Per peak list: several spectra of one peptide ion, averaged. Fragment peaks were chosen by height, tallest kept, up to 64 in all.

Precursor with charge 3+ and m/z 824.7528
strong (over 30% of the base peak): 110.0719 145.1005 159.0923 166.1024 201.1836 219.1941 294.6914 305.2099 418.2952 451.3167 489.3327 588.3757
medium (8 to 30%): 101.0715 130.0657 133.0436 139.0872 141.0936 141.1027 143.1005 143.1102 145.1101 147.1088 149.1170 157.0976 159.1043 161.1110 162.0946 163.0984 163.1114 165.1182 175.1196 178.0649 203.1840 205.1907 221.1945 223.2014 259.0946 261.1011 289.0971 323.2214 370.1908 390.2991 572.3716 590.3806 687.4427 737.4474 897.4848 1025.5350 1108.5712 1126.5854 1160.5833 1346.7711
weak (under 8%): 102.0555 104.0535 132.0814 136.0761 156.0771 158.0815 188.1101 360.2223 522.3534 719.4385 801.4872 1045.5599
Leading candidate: [iTRAQ8plex]-LATFC[Carbamidomethyl]QTWDDENVHK[iTRAQ8plex] (0.99)
Chemical formula: C95[13C]14H166N28[15N]2O33S; Theoretical neutral mass: 2471.2365 Da; Residues whose order the peaks leave open: D10-E11
Peak annotations: 101.0715 [immonium Q] | 102.0555 [immonium E] | 110.0719 [immonium H] | 133.0436 [immonium C(cam)] | 159.0923 [immonium W] | 261.1011 [int(C[Carbamidomethyl]Q-CO)] | 289.0971 [int(C[Carbamidomethyl]Q)] | 294.6914 [y2 2+] | 305.2099 [cleaved tag] | 390.2991 [a1] | 418.2952 [b1] | 451.3167 [y1] | 489.3327 [b2] | 572.3716 [b3-H2O] | 588.3757 [y2] | 590.3806 [b3] | 687.4427 [y3] | 719.4385 [b4-H2O] | 737.4474 [b4] | 801.4872 [y4] | 897.4848 [b5] | 1025.5350 [b6] | 1045.5599 [y6] | 1108.5712 [b7-H2O] | 1126.5854 [b7] | 1160.5833 [y7]

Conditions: The sample derives from Escherichia coli. Which fragmentation method? HCD.